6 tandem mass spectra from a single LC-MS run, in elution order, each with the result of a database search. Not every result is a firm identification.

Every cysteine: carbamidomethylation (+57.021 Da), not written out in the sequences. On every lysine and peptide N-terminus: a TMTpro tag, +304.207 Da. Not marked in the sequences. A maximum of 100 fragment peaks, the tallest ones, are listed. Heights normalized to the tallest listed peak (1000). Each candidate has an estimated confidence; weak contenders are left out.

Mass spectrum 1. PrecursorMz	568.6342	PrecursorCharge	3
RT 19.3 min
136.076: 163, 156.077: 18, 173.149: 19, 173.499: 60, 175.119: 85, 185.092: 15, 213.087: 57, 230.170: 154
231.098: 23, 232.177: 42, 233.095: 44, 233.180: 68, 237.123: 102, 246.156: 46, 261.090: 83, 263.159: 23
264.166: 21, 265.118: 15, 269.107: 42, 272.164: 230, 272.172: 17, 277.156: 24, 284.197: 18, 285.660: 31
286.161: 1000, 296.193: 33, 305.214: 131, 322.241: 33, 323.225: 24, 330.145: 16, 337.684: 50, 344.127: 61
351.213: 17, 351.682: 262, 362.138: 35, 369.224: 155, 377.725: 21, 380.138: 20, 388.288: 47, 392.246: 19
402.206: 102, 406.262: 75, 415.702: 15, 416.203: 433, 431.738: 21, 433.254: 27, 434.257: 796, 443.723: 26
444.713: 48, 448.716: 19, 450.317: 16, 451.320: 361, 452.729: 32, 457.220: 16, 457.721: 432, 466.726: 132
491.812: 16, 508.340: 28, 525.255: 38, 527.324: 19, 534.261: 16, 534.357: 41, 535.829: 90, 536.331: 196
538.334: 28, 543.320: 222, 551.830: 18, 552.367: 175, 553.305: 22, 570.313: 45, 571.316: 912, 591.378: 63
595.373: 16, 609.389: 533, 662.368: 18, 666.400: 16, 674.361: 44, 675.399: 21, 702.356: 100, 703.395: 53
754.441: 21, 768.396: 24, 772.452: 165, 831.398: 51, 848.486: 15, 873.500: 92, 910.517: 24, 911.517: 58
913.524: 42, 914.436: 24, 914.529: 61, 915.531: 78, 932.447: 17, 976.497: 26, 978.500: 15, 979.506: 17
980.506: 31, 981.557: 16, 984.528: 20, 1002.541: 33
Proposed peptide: EHMETYGTK 0.99
Intensity explained: 73%
Fragment assignments: 451.32 [y1]; 552.37 [y2]; 609.39 [y3]; 772.45 [y4]; 873.50 [y5]; 1002.54 [y6]; 434.26 [b1]; 571.32 [b2]; 286.16 [b2²⁺]; 702.36 [b3]; 351.68 [b3²⁺]; 831.40 [b4]; 416.20 [b4²⁺]; 932.45 [b5]; 466.73 [b5²⁺]; 534.36 [y2-H2O]; 591.38 [y3-H2O]; 296.19 [y3-H2O²⁺]; 754.44 [y4-H2O]; 377.73 [y4-H2O²⁺]; 984.53 [y6-H2O]; 553.31 [b2-H2O]; 277.16 [b2-H2O²⁺]; 914.44 [b5-H2O]; 457.72 [b5-H2O²⁺]; 406.26 [a1]; 543.32 [a2]; 674.36 [a3]; 213.09 [internal-ET-H2O]; 231.10 [internal-ET]; 233.10 [internal-ME-CO]; 237.12 [internal-TY-CO]; 261.09 [internal-ME]; 265.12 [internal-TY]; 269.11 [internal-HM]; 344.13 [internal-MET-H2O]; 362.14 [internal-MET]; 136.08 [imm(Y)]; 305.21 [intact tag]

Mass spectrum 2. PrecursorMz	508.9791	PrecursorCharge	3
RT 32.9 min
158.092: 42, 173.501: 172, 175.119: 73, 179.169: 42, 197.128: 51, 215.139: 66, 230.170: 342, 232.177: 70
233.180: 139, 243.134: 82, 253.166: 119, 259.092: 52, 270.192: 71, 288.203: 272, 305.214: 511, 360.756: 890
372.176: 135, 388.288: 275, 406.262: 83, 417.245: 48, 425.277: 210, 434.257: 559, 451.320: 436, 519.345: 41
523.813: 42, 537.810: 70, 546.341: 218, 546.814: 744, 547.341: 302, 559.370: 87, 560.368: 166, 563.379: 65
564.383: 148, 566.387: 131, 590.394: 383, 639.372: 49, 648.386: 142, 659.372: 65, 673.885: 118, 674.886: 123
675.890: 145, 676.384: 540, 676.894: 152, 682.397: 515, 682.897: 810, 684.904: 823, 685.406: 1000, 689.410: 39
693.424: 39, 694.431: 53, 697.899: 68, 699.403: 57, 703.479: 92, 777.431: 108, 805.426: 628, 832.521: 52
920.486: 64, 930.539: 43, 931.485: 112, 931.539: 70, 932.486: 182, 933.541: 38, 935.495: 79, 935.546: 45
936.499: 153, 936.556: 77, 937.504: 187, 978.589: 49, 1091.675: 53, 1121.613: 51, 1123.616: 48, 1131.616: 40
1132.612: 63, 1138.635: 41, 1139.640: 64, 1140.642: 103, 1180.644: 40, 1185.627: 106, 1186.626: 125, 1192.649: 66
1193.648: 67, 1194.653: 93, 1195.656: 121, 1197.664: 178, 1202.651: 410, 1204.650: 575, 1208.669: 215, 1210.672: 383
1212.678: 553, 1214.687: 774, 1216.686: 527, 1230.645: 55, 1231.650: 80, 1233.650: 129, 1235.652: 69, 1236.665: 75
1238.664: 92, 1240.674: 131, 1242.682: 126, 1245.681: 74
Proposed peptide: ELEELRK 0.35; alternatively ELEEIRK 0.25
Fragment assignments for the leading candidate: 451.32 [y1]; 360.76 [y3²⁺]; 425.28 [y4²⁺]; 978.59 [y5]; 1091.68 [y6]; 546.34 [y6²⁺]; 434.26 [b1]; 547.34 [b2]; 676.38 [b3]; 805.43 [b4]; 537.81 [b6²⁺]; 590.39 [y2-NH3]; 703.48 [y3-NH3]; 832.52 [y4-NH3]; 406.26 [a1]; 519.35 [a2]; 648.39 [a3]; 777.43 [a4]; 372.18 [internal-LEE]; 305.21 [intact tag]

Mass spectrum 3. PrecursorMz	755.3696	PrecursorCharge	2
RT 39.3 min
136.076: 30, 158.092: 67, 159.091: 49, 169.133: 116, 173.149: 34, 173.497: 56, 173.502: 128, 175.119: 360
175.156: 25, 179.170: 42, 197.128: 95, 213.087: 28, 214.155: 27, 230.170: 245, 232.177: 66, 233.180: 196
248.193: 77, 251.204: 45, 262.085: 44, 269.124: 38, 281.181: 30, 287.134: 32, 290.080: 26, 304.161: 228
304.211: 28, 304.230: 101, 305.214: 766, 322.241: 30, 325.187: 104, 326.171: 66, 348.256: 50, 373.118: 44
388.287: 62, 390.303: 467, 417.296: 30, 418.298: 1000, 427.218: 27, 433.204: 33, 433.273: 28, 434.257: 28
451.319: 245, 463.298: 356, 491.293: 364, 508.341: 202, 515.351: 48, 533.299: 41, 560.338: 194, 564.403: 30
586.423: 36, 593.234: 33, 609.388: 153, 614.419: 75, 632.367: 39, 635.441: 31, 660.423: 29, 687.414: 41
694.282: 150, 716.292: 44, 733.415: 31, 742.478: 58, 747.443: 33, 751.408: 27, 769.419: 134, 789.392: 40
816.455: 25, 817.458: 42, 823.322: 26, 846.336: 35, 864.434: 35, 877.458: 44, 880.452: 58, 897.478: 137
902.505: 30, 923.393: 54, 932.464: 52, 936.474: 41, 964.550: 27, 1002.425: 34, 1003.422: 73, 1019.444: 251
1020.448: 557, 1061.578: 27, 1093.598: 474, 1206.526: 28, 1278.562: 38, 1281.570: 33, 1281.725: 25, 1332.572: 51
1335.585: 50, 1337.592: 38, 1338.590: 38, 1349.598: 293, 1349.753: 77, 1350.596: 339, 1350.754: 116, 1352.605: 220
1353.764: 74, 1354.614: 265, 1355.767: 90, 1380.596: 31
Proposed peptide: WPVETCEER 0.99
Intensity explained: 25%
Fragment assignments: 175.12 [y1]; 304.16 [y2]; 433.20 [y3]; 593.23 [y4]; 694.28 [y5]; 823.32 [y6]; 1019.44 [y8]; 491.29 [b1]; 687.41 [b3]; 816.46 [b4]; 158.09 [y1-NH3]; 287.13 [y2-NH3]; 1002.43 [y8-NH3]; 463.30 [a1]; 159.09 [imm(W)]; 305.21 [intact tag]

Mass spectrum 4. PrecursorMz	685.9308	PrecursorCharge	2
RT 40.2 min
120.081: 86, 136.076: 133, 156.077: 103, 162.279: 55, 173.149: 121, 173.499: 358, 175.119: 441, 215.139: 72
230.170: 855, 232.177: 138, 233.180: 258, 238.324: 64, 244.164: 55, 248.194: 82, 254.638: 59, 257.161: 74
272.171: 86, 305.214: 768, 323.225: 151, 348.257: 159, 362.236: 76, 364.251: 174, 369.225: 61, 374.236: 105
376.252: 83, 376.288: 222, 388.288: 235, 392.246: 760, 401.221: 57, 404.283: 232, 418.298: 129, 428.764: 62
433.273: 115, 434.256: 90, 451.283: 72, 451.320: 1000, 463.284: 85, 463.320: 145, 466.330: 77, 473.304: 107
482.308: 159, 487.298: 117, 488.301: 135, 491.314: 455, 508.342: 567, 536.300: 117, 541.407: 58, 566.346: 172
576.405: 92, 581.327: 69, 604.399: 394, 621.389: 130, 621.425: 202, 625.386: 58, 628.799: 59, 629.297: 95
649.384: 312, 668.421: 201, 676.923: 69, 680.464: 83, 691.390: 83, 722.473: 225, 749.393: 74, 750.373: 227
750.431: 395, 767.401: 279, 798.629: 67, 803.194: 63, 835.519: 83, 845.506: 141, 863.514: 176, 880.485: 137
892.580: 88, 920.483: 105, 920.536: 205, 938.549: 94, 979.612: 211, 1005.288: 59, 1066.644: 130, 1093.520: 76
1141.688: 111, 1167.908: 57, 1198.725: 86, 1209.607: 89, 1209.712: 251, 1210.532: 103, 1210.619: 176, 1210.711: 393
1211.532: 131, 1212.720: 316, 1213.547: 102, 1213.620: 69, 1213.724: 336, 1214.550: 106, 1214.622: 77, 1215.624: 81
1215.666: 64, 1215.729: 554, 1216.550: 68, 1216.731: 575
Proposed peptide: SSGLTLGK 0.90
Intensity explained: 36%
Fragment assignments: 451.32 [y1]; 508.34 [y2]; 621.43 [y3]; 722.47 [y4]; 892.58 [y6]; 979.61 [y7]; 392.25 [b1]; 536.30 [b3]; 649.38 [b4]; 750.43 [b5]; 863.51 [b6]; 920.54 [b7]; 491.31 [y2-NH3]; 604.40 [y3-NH3]; 845.51 [b6-H2O]; 364.25 [a1]; 451.28 [a2]; 621.39 [a4]; 835.52 [a6]; 676.92 [prec-H2O²⁺]; 305.21 [intact tag]

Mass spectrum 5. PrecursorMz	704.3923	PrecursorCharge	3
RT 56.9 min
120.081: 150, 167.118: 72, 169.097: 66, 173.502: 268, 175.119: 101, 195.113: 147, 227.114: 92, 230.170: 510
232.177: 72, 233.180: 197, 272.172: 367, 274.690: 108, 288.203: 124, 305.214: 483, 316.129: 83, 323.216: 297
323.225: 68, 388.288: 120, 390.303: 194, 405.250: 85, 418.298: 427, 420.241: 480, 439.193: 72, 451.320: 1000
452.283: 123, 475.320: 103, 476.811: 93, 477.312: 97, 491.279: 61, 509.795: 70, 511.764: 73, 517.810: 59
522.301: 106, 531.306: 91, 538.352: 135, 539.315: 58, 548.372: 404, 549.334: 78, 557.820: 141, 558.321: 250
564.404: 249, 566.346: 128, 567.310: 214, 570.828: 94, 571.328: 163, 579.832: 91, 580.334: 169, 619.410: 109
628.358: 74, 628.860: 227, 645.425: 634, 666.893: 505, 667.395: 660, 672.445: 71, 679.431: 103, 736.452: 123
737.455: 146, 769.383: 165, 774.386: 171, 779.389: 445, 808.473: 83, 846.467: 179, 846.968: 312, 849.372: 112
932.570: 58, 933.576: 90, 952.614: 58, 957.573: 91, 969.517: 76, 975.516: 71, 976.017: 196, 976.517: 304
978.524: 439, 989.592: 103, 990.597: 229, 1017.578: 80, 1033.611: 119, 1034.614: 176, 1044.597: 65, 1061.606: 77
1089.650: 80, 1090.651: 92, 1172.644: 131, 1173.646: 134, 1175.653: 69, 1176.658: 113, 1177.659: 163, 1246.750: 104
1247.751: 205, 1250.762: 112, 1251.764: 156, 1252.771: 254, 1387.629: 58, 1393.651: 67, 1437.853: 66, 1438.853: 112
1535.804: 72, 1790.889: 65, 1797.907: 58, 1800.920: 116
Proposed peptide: DFPDSRPAIEDLK 0.95
Intensity explained: 31%
Fragment assignments: 451.32 [y1]; 564.40 [y2]; 679.43 [y3]; 808.47 [y4]; 1089.65 [y7]; 666.89 [y9²⁺]; 846.47 [y12²⁺]; 420.24 [b1]; 567.31 [b2]; 779.39 [b4]; 511.76 [b6²⁺]; 774.39 [b11²⁺]; 539.32 [a2]; 120.08 [imm(F)]; 305.21 [intact tag]; 667.40 [y9²⁺ M+1]; 846.97 [y12²⁺ M+1]; 1090.65 [y7 M+1]

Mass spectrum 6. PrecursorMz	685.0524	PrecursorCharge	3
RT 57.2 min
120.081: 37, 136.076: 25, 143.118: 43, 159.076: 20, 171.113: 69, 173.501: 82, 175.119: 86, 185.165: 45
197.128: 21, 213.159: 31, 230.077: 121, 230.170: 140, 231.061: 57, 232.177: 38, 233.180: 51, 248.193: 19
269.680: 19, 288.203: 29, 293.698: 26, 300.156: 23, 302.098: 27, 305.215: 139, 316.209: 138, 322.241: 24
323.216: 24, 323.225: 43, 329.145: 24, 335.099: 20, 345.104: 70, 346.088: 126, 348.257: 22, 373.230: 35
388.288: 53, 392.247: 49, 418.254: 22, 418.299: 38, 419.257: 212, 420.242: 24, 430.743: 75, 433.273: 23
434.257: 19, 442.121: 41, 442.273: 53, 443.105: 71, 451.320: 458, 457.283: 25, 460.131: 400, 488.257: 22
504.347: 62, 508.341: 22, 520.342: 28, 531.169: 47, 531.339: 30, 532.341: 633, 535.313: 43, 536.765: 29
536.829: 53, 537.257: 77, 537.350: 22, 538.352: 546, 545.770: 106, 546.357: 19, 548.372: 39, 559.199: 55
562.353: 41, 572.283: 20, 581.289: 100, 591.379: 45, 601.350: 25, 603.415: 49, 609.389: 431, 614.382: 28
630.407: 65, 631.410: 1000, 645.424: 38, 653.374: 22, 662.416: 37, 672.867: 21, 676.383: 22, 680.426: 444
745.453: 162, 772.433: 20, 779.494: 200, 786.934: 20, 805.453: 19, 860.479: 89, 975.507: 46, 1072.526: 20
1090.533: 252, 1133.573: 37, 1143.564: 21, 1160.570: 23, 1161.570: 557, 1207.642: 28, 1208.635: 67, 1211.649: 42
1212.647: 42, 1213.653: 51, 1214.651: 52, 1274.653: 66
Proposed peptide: NLVNDDDAIVAASK 0.99
Intensity explained: 72%
Fragment assignments: 451.32 [y1]; 538.35 [y2]; 269.68 [y2²⁺]; 609.39 [y3]; 680.43 [y4]; 779.49 [y5]; 419.26 [b1]; 532.34 [b2]; 631.41 [b3]; 745.45 [b4]; 860.48 [b5]; 975.51 [b6]; 1090.53 [b7]; 1161.57 [b8]; 1274.65 [b9]; 520.34 [y2-H2O]; 591.38 [y3-H2O]; 662.42 [y4-H2O]; 614.38 [b3-NH3]; 1072.53 [b7-H2O]; 1143.56 [b8-H2O]; 504.35 [a2]; 603.42 [a3]; 1133.57 [a8]; 143.12 [internal-VA-CO]; 159.08 [internal-AS]; 171.11 [internal-VA]; 185.17 [internal-LV-CO]; 213.16 [internal-LV]; 230.08 [internal-ND]; 231.06 [internal-DD]; 300.16 [internal-DAI]; 302.10 [internal-DDA]; 329.15 [internal-VND]; 345.10 [internal-NDD]; 346.09 [internal-DDD]; 460.13 [internal-NDDD]; 305.22 [intact tag]

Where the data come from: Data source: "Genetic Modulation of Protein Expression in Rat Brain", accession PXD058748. Sample from Rattus norvegicus. Enzyme used for proteolysis: trypsin. Peptides were fragmented with HCD and the spectra were recorded on Orbitrap Fusion.